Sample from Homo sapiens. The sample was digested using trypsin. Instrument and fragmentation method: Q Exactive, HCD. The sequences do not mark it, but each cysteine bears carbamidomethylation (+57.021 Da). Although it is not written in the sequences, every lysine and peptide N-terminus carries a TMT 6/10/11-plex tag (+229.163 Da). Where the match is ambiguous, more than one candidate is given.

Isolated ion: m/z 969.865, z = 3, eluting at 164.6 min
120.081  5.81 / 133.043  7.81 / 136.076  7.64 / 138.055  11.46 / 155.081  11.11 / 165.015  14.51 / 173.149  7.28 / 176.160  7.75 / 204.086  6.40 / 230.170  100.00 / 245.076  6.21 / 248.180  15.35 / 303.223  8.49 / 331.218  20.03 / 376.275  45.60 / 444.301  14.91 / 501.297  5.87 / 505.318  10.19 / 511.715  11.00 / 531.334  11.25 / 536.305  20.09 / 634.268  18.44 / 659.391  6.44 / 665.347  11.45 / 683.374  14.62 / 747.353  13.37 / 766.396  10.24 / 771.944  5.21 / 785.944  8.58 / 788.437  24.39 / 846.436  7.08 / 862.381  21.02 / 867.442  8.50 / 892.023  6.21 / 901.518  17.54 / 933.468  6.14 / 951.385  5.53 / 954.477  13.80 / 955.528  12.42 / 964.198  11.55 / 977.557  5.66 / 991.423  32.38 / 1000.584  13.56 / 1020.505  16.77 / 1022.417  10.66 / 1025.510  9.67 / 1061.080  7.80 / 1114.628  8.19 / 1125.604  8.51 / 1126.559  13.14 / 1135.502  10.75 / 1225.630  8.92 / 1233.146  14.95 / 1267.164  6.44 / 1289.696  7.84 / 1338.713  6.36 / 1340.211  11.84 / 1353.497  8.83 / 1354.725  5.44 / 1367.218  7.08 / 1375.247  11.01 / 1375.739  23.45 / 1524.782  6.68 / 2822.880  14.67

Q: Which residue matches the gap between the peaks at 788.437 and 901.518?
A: The residue matching the gap of 113.081 is leucine or isoleucine (L/I), residue mass 113.084.

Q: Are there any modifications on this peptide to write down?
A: Nope.

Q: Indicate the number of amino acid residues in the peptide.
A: It contains 22 residues.

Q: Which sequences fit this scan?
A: TLSQELVNLRGELVTASTTCEK
Estimated confidence: 0.99

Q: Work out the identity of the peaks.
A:
376.275	y1 +K
505.318	y2 +E
665.347	y3 +C
766.396	y4 +T
867.442	y5 +T
954.477	y6 +S
1025.510	y7 +A
1126.559	y8 +T
1225.630	y9 +V
1338.713	y10 +L
1524.782	y12 +GE
331.218	b1 +T
444.301	b2 +L
531.334	b3 +S
659.391	b4 +Q
788.437	b5 +E
901.518	b6 +L
1000.584	b7 +V
1114.628	b8 +N
977.557	b16²⁺
303.223	a1
964.198	precursor-NH3³⁺
133.043	immonium C(cam)
230.170	intact tag

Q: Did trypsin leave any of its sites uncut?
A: The count is 1, after R10.

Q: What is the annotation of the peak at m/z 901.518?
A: The peak at m/z 901.518 comes from b6, that is, the first 6 residues (TLSQEL), charge 1+.